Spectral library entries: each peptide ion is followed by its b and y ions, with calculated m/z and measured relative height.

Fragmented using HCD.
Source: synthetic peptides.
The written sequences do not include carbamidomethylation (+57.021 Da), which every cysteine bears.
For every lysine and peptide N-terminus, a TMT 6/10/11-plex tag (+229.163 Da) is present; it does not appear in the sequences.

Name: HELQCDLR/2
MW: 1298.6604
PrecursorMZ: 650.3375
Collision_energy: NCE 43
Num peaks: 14
175.119 35 y1
288.203 100 y2
367.229 23 b1
369.211 4 b4²⁺
403.230 2 y3
496.272 30 b2
506.740 3 b6²⁺
609.356 16 b3
691.319 2 y5
737.414 9 b4
804.403 10 y6
897.445 3 b5
933.446 9 y7
1012.472 14 b6

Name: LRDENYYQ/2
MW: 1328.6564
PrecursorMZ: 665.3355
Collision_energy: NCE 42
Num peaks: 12
147.076 94 y1
310.140 31 y2
343.254 15 b1
372.216 43 b4²⁺
429.238 100 b5²⁺
499.355 10 b2
510.769 33 b6²⁺
592.301 12 b7²⁺
614.382 16 b3
743.425 16 b4
857.468 63 b5
1020.531 21 b6

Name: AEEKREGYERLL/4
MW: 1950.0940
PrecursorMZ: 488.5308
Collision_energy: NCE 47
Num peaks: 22
132.102 28 y1
245.186 13 y2
301.207 73 b1
358.222 10 b5³⁺
401.236 4 b6³⁺
401.287 28 y3
420.243 13 b7³⁺
430.250 100 b2
458.779 38 b4²⁺
464.944 8 y9³⁺
474.598 7 b8³⁺
517.612 27 b9³⁺
518.283 17 y8²⁺
530.330 27 y4
550.972 2 y11³⁺
559.292 42 b3
693.393 10 y5
711.393 2 b8²⁺
750.414 33 y6
761.433 4 y10²⁺
775.914 8 b9²⁺
879.457 15 y7

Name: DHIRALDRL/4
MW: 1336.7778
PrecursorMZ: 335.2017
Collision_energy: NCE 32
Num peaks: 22
132.102 2 y1
241.632 10 b2²⁺
251.152 11 b4³⁺
274.831 2 b5³⁺
288.203 19 y2
294.179 11 y5²⁺
298.174 2 b3²⁺
331.870 9 y8³⁺
345.197 73 b1
350.868 3 b7³⁺
372.230 100 y6²⁺
376.224 8 b4²⁺
403.230 36 y3
411.743 3 b5²⁺
428.772 46 y7²⁺
468.285 1 b6²⁺
482.256 29 b2
497.301 4 y8²⁺
516.314 7 y4
525.798 4 b7²⁺
587.351 13 y5
595.340 3 b3

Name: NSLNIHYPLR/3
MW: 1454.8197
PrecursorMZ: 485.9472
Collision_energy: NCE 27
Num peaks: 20
175.119 20 y1
288.203 1 y2
343.193 62 y5²⁺
385.256 76 y3
399.735 12 y6²⁺
431.245 22 b2
454.761 76 b6²⁺
456.756 7 y7²⁺
536.293 24 b7²⁺
544.329 22 b3
548.319 100 y4
556.814 1 y9²⁺
584.819 2 b8²⁺
641.361 8 b9²⁺
658.372 76 b4
685.378 50 y5
771.456 54 b5
798.462 5 y6
908.515 1 b6
912.505 4 y7

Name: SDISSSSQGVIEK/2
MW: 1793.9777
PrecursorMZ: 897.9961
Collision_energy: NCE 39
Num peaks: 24
317.202 12 b1
376.276 52 y1
432.229 100 b2
505.318 35 y2
545.313 25 b3
618.402 32 y3
632.345 19 b4
717.471 6 y4
719.377 14 b5
774.492 22 y5
806.409 14 b6
893.441 8 b7
902.551 7 y6
989.583 9 y7
1021.500 14 b8
1076.615 8 y8
1078.521 23 b9
1163.647 8 y9
1177.590 22 b10
1250.679 14 y10
1290.674 19 b11
1363.763 9 y11
1419.716 8 b12
1478.790 2 y12

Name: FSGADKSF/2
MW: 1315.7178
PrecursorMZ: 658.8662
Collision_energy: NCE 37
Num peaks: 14
166.086 37 y1
253.118 14 y2
377.239 36 b1
464.271 16 b2
521.292 15 b3
532.811 10 b6²⁺
576.327 23 b7²⁺
592.329 18 b4
610.376 88 y3
707.356 100 b5
725.403 18 y4
796.440 7 y5
853.462 26 y6
940.494 64 y7

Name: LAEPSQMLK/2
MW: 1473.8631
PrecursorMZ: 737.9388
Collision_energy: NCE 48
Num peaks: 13
343.254 100 b1
376.276 38 y1
414.291 57 b2
489.360 15 y2
543.334 34 b3
620.400 7 y3
640.387 3 b4
727.419 4 b5
748.459 2 y4
835.491 2 y5
855.477 4 b6
932.544 4 y6
986.518 1 b7

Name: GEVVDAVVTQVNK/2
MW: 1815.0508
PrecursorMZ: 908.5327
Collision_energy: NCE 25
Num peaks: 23
287.192 5 b1
376.276 25 y1
416.234 23 b2
490.319 37 y2
515.303 28 b3
589.387 22 y3
614.371 35 b4
717.446 17 y4
729.398 93 b5
800.435 32 b6
818.493 50 y5
899.504 100 b7
917.562 43 y6
998.572 41 b8
1016.630 21 y7
1087.667 74 y8
1099.620 13 b9
1202.694 31 y9
1227.678 12 b10
1301.763 21 y10
1326.747 17 b11
1400.831 13 y11
1440.790 10 b12

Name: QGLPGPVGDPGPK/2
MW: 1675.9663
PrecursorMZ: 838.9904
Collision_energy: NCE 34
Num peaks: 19
358.229 10 b1
376.276 2 y1
415.250 21 b2
473.328 12 y2
498.290 1 y8²⁺
528.334 46 b3
530.350 5 y3
575.327 6 y10²⁺
625.387 1 b4
627.403 100 y4
682.409 4 b5
742.430 2 y5
799.451 3 y6
878.530 2 b7
935.551 1 b8
995.572 2 y8
1050.578 22 b9
1052.594 2 y9
1149.646 11 y10